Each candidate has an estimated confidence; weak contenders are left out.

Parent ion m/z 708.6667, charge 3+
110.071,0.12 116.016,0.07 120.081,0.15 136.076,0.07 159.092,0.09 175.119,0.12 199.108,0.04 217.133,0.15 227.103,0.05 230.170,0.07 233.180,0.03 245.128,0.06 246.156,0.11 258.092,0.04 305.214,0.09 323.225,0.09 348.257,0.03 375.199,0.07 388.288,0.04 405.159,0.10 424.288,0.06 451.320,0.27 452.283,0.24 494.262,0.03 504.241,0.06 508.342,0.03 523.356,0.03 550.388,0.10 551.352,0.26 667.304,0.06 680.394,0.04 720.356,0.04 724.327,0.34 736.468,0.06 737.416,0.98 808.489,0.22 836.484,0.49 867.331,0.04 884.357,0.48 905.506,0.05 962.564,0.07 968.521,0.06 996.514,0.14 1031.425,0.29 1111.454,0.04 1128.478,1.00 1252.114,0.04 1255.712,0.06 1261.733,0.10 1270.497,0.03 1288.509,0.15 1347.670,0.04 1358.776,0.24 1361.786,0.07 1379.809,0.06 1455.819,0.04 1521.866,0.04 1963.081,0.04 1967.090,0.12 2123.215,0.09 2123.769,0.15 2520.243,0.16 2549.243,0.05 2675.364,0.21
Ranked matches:
- (tmtpro)-FVEGVC(cam)PFC(cam)GYEEAR 0.99
Elemental formula: C88[13C]7H139N21[15N]2O28S2
Precursor mass error: +0.3 ppm
Stretches of unproven order: none
Assignments:
110.071,0.12[?] 116.016,0.07[?] 120.081,0.15[immonium F] 136.076,0.07[immonium Y] 159.092,0.09[?] 175.119,0.12[y1] 199.108,0.04[?] 217.133,0.15[internal-PF-CO] 227.103,0.05[?] 230.170,0.07[?] 233.180,0.03[?] 245.128,0.06[internal-PF] 246.156,0.11[y2] 258.092,0.04[internal-C(cam)P] 305.214,0.09[whole tag] 323.225,0.09[?] 348.257,0.03[?] 375.199,0.07[y3] 388.288,0.04[?] 405.159,0.10[internal-C(cam)PF] 424.288,0.06[a1] 451.320,0.27[?] 452.283,0.24[b1] 494.262,0.03[?] 504.241,0.06[y4] 508.342,0.03[?] 523.356,0.03[a2] 550.388,0.10[?] 551.352,0.26[b2] 667.304,0.06[y5] 680.394,0.04[b3] 720.356,0.04[?] 724.327,0.34[y6] 736.468,0.06[?] 737.416,0.98[b4] 808.489,0.22[a5] 836.484,0.49[b5] 867.331,0.04[y7-NH3] 884.357,0.48[y7] 905.506,0.05[?] 962.564,0.07[?] 968.521,0.06[a6] 996.514,0.14[b6] 1031.425,0.29[y8] 1111.454,0.04[y9-NH3] 1128.478,1.00[y9] 1252.114,0.04[?] 1255.712,0.06[?] 1261.733,0.10[?] 1270.497,0.03[y10-H2O] 1288.509,0.15[y10] 1347.670,0.04[?] 1358.776,0.24[?] 1361.786,0.07[?] 1379.809,0.06[?] 1455.819,0.04[?] 1521.866,0.04[?] 1963.081,0.04[?] 1967.090,0.12[?] 2123.215,0.09[?] 2123.769,0.15[?] 2520.243,0.16[?] 2549.243,0.05[?] 2675.364,0.21[?]

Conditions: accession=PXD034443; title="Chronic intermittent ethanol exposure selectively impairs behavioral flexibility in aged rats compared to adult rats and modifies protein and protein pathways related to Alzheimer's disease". The sample under study is from Rattus norvegicus. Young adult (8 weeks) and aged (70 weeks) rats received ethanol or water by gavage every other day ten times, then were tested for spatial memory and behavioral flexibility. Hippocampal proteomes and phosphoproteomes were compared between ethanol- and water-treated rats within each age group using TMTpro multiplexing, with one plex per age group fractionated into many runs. Recorded for this sample: material: hippocampus; time: young adult (8 weeks old at start); tmt mix: ethanol gavage and water gavage rats; fraction: 24. Enzymatic digestion was performed using trypsin. The instrument in this experiment was Q Exactive HF.